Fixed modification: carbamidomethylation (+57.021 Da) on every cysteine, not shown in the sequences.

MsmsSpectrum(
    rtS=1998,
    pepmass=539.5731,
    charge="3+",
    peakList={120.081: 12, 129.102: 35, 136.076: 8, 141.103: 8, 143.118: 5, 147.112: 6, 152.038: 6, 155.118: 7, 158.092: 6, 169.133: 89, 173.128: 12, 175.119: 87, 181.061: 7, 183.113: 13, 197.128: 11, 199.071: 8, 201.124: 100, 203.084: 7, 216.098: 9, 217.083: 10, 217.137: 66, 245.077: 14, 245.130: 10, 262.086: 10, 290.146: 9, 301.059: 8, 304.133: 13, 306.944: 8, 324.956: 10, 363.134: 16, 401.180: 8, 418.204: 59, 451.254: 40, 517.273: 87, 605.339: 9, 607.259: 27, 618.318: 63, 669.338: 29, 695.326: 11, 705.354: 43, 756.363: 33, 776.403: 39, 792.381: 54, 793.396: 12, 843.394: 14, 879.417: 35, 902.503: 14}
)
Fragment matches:
| m/z | ion |
|---|---|
| 175.12 | y1 +R |
| 290.15 | y2 +D |
| 418.20 | y3 +Q |
| 517.27 | y4 +V |
| 618.32 | y5 +T |
| 705.35 | y6 +S |
| 792.38 | y7 +S |
| 879.42 | y8 +S |
| 245.13 | b2 +LM |
| 607.26 | b5 +TNM[+15.9949] |
| 158.09 | y1-NH3 |
| 401.18 | y3-NH3 |
| 217.14 | a2 |
| 173.13 | int TV-CO |
| 183.11 | int TV-H2O |
| 201.12 | int TV |
| 216.10 | int TN |
| 262.09 | int NM[+15.9949] |
| 363.13 | int TNM[+15.9949] |
| 793.40 | y7 13C |
Top hit: LMTNM[+15.9949]MSSSTVQDR
Certainty: 85%
Runners-up: LM[+15.9949]TNMMSSSTVQDR, 10%
Molecular formula: C62H109N19O25S3
Calculated monoisotopic mass: 1615.7004 Da
Mass error: -1.8 ppm
Bonds covered: 10 of 13
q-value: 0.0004
Protein: L-gulono-1,4-lactone dehydrogenase (Rv1771, P9WIT3)
Protein's organism: Mycobacterium tuberculosis
Measured neutral mass: 1615.697 Da
Stretches of unproven order: L1-M2, T3-M5

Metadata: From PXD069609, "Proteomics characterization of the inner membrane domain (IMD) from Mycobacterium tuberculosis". Source species: Mycobacterium tuberculosis TBR27. Experimental condition: material: inner membrane domain fraction; medium: Middlebrook 7H9 with OADC. The protease used was trypsin. The instrument in this experiment was Q Exactive.